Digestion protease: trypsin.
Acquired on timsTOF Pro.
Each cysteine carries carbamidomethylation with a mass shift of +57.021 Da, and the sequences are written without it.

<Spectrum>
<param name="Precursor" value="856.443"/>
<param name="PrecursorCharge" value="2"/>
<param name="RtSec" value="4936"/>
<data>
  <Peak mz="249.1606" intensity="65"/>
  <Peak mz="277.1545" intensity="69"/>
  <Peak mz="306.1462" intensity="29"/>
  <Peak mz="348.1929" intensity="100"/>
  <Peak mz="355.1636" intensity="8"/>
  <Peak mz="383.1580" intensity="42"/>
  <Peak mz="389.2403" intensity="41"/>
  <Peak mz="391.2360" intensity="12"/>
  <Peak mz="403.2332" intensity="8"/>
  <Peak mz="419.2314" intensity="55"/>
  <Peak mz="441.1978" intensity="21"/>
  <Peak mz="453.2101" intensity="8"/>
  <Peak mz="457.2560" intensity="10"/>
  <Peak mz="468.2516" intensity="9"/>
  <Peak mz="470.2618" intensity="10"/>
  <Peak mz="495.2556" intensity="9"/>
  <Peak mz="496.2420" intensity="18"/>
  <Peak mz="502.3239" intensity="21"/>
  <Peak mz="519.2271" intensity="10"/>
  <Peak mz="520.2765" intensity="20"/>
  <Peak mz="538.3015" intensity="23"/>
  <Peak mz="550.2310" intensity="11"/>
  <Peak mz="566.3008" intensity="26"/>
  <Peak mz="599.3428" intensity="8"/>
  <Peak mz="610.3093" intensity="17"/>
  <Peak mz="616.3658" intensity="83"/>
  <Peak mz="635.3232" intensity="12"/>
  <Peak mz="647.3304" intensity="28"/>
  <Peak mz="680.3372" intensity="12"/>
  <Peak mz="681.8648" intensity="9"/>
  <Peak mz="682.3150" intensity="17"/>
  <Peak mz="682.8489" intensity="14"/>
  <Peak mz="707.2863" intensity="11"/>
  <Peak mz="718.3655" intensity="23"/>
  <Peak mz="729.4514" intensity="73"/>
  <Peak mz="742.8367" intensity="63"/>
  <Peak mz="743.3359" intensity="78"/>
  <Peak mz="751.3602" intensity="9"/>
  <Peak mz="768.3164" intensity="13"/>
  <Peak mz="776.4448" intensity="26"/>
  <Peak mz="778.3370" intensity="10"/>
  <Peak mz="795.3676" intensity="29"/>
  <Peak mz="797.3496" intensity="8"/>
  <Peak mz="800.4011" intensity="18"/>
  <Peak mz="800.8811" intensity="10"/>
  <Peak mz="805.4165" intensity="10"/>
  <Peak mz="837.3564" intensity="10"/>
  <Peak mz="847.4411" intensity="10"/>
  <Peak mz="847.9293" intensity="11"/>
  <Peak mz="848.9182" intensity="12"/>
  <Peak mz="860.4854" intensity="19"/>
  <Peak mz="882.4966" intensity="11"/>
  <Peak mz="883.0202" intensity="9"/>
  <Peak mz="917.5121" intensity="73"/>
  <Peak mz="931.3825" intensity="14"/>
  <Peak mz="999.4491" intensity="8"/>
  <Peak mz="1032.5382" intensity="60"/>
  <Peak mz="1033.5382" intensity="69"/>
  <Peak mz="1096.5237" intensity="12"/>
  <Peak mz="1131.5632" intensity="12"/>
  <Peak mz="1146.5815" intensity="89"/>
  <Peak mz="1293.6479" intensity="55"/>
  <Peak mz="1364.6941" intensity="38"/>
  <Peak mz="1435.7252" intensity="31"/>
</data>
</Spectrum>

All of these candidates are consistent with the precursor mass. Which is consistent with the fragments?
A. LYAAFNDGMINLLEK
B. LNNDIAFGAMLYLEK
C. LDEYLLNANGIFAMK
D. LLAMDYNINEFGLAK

Answer: A, LYAAFNDGMINLLEK. Ion matches (b and y): 21 for A, 1 for B, 0 for C and 0 for D.

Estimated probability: 99%
Identified fragments: y3 +LEK = 389.2403 | y4 +L = 502.3239 | y5 +N = 616.3658 | y6 +I = 729.4514 | y7 +M = 860.4854 | y8 +G = 917.5121 | y9 +D = 1032.5382 | y10 +N = 1146.5815 | y11 +F = 1293.6479 | y11(2+) = 647.3304 | y12 +A = 1364.6941 | y12(2+) = 682.8489 | y13 +A = 1435.7252 | y13(2+) = 718.3655 | b2 +LY = 277.1545 | b3 +A = 348.1929 | b4 +A = 419.2314 | b5 +F = 566.3008 | b6 +N = 680.3372 | b7 +D = 795.3676 | b10 +GMI = 1096.5237 | y5-NH3 = 599.3428 | b7-NH3 = 778.3370 | a2 = 249.1606 | a4 = 391.2360 | a5 = 538.3015 | precursor-H2O(2+) = 847.4411 | precursor-NH3(2+) = 847.9293 | internal YAA = 306.1462 | internal YAAF = 453.2101 | internal NLLE = 470.2618 | y9+i = 1033.5382